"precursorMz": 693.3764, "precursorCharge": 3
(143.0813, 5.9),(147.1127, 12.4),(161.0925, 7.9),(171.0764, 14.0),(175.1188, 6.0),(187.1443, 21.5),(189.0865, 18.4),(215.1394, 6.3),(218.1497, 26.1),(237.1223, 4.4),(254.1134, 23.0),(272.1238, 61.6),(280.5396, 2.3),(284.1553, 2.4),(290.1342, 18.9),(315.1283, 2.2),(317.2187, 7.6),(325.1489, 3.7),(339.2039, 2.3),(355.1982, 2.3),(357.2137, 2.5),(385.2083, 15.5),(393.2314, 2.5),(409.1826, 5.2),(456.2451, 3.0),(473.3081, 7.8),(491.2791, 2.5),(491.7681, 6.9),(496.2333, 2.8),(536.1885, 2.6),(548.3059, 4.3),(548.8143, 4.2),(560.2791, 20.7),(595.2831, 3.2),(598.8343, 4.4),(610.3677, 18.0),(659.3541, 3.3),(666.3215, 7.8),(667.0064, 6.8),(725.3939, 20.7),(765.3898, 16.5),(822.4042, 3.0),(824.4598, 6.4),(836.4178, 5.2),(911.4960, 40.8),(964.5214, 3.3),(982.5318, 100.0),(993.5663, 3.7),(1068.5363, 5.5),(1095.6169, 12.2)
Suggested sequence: unassigned

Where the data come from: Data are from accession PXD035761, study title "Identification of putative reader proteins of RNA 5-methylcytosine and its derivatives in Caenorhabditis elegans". In terms of species, the sample is from Caenorhabditis elegans. The peptides come from proteins digested with trypsin. These spectra were measured on Q Exactive. Fragment peaks have been charge-reduced to 1+ wherever their charge could be determined.